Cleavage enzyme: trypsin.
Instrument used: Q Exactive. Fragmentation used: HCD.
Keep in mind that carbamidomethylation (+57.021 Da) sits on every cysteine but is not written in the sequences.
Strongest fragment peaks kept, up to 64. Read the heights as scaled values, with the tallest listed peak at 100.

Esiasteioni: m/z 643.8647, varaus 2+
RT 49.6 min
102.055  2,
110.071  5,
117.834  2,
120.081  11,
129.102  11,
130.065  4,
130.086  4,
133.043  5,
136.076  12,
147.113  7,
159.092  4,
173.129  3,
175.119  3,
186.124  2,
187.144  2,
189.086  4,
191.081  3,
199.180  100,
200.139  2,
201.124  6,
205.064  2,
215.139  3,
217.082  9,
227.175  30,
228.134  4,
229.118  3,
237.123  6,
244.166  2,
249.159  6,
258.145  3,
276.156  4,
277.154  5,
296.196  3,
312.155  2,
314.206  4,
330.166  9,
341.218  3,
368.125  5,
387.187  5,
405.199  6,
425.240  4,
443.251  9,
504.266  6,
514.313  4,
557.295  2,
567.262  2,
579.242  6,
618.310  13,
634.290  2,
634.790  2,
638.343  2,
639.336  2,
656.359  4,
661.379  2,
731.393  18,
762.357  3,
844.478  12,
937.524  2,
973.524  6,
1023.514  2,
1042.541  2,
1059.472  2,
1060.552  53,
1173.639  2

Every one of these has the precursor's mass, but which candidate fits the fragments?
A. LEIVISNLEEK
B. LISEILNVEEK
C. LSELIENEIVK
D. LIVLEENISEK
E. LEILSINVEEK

B: LISEILNVEEK.

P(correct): 0.99
Annotation:
m/z 102.06: Imm-E
m/z 129.10: y1-H2O+
m/z 130.09: y1-NH3+
m/z 147.11: y1+
m/z 173.13: int IS-CO
m/z 189.09: int SE-CO
m/z 199.18: a2+
m/z 200.14: int LN-CO
m/z 201.12: int IS
m/z 217.08: int SE
m/z 227.18: b2+
m/z 228.13: int LN
m/z 229.12: int VE
m/z 258.15: y2-H2O+
m/z 276.16: y2+
m/z 296.20: b3-H2O+
m/z 312.16: int ISE-H2O
m/z 314.21: b3+
m/z 330.17: int ISE
m/z 341.22: int ILN
m/z 387.19: y3-H2O+
m/z 405.20: y3+
m/z 425.24: b4-H2O+
m/z 443.25: b4+
m/z 504.27: y4+
m/z 618.31: y5+
m/z 731.39: y6+
m/z 844.48: y7+
m/z 973.52: y8+
m/z 1042.54: y9-H2O+
m/z 1060.55: y9+
m/z 1173.64: y10+